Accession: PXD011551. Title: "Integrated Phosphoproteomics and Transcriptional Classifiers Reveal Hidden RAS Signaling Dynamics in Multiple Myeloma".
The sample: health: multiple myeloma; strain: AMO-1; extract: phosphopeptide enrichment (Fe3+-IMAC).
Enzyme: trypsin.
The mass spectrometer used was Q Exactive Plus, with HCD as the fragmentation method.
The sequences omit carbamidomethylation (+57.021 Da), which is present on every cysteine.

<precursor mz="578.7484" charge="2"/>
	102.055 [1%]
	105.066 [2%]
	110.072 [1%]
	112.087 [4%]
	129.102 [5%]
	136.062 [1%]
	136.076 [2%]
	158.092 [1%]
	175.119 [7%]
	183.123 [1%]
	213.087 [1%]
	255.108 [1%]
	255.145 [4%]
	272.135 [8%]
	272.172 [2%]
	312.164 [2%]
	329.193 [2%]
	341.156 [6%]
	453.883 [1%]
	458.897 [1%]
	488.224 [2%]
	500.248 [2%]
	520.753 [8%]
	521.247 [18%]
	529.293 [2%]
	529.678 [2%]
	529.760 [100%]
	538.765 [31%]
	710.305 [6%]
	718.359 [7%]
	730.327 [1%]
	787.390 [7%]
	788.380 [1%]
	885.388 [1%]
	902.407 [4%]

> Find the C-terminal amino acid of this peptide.
Arginine [R].

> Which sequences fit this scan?
  RDS(+79.97)FAGNGPR (0.99)

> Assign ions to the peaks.
p-H3PO4 2+ = 529.760 | b2 = 272.135 | y8-H3PO4 = 787.390 | y1 = 175.119 | y7 = 718.359 | b3-H3PO4 = 341.156 | y2-NH3 = 255.145 | imm. R-NH3 = 112.087 | y9-H3PO4 = 902.407 | y3-NH3 = 312.164 | b4-H3PO4 = 488.224 | y3 = 329.193 | y2 = 272.172 | y1-NH3 = 158.092 | b2-NH3 = 255.108 | b7-H3PO4 = 730.327

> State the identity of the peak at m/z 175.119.
m/z 175.119 is labelled y1, which refers to the last residue (R), charge 1+.

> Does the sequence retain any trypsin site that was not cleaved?
The chain stayed uncut after R1, which makes 1.

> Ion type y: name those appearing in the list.
y1, y2, y3 and y7.